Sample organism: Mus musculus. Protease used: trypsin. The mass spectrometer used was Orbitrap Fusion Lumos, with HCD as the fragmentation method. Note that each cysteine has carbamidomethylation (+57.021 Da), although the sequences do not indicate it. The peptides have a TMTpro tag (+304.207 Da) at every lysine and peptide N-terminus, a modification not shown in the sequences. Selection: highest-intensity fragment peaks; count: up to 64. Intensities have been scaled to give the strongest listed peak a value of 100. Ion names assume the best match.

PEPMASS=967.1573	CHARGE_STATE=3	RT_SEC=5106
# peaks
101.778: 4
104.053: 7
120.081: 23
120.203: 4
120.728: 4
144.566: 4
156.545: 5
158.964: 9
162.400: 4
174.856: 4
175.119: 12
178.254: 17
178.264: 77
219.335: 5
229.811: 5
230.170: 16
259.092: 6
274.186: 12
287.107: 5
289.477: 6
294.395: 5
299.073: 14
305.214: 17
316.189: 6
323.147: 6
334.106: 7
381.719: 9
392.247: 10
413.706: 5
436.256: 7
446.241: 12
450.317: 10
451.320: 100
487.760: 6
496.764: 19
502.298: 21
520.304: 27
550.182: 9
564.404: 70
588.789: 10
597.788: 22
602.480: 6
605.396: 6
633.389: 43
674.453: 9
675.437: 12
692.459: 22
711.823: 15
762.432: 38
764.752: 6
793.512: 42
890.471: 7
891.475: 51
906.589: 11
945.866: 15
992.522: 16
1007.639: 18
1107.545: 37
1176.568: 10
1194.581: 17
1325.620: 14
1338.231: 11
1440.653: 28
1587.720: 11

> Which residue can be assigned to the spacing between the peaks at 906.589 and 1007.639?
Observed difference: 101.050. Matching residue: threonine (T). Residue mass: 101.048.

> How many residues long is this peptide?
The peptide has 20 residues.

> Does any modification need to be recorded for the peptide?
No.

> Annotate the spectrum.
y1 +K at 451.320 | y2 +I at 564.404 | y3 +Q at 692.459 | y4 +T at 793.512 | y5 +L at 906.589 | y6 +T at 1007.639 | b1 +S at 392.247 | b2 +Q at 520.304 | b3 +I at 633.389 | b4 +E at 762.432 | b5 +E at 891.475 | b6 +T at 992.522 | b7 +D at 1107.545 | b8 +S at 1194.581 | b9 +M at 1325.620 | b10 +D at 1440.653 | b11 +F at 1587.720 | y3-H2O at 674.453 | y3-NH3 at 675.437 | b2-H2O at 502.298 | b8-H2O at 1176.568 | a3 at 605.396 | internal EE at 259.092 | internal TLT at 316.189 | internal DSM at 334.106 | M immonium at 104.053 | F immonium at 120.081 | whole tag at 305.214

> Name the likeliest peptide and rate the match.
SQIEETDSMDFSSMTLTQIK (99%)